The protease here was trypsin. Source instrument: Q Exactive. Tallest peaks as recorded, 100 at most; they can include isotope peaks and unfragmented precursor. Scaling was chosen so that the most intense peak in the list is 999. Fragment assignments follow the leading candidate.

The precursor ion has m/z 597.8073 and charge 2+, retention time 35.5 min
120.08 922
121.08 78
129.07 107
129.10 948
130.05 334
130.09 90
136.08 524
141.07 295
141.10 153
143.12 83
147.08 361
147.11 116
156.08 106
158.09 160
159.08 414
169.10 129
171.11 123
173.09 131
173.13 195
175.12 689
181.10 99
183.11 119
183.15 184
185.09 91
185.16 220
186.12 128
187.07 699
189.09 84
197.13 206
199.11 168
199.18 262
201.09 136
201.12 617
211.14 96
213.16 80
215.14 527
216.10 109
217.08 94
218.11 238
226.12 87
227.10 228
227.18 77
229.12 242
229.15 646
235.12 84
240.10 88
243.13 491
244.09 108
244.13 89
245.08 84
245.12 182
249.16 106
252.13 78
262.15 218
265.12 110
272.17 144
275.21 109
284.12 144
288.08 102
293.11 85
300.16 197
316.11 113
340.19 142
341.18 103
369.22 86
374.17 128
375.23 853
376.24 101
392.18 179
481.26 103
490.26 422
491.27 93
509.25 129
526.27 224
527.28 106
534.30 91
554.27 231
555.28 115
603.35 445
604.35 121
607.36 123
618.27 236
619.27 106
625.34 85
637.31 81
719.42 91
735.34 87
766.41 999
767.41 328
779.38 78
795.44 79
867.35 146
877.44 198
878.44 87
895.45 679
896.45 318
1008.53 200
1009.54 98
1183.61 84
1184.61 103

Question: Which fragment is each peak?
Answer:
y(1) +R	175.12
y(2) +S	262.15
y(3) +I	375.23
y(4) +D	490.26
y(5) +L	603.35
y(6) +Y	766.41
y(7) +E	895.45
y(8) +I	1008.53
b(2) +GE	187.07
b(3) +I	300.16
y(1)-NH3	158.09
y(2)-NH3	245.12
y(7)-H2O	877.44
a(2)	159.08
immonium Y	136.08
y(3) isotope	376.24
y(4) isotope	491.27
y(5) isotope	604.35
y(6) isotope	767.41
y(7)-H2O isotope	878.44
y(7) isotope	896.45
y(8) isotope	1009.54

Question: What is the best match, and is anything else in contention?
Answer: GEIEYLDISR
How sure: strong, 90%

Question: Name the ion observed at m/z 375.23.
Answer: At m/z 375.23 the ion is y(3), which denotes the last 3 residues (ISR), charge 1+.